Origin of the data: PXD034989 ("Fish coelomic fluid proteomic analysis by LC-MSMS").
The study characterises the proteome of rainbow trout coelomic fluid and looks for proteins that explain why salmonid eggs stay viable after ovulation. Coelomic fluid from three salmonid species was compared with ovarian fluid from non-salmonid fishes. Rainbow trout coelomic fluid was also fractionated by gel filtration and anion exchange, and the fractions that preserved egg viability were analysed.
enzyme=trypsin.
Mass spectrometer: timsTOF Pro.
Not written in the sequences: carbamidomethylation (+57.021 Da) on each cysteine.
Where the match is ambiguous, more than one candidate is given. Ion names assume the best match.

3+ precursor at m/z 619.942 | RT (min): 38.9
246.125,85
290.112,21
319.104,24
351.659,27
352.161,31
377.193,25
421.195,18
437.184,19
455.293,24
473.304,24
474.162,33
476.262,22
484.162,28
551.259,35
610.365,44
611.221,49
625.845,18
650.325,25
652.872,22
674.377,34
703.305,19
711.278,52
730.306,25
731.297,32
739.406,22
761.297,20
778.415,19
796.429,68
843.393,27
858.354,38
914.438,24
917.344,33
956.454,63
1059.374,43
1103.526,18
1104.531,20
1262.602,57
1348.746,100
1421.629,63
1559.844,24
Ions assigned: 473.304 -> y4+; 610.365 -> y5+ +H; 739.406 -> y6+ +E; 796.429 -> y7+ +G; 956.454 -> y8+ +C; 1103.526 -> y9+ +F; 1421.629 -> y12+ +CGT; 437.184 -> b3+ +CLY; 455.293 -> y4-H2O+; 778.415 -> y7-H2O+; 246.125 -> a2+; 319.104 -> internal-CGT; 484.162 -> internal-CGEH; 1104.531 -> y9+ isotope
Peptide call: CLYCGTFCGEHQVVK
Assignment confidence: 99%
PTMs: only the fixed ones
Formula: C79H120N22O24S3
Share of listed intensity explained: 38%
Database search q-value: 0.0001
Order not shown by the fragments: C1-Y3, C4-T6, Q12-K15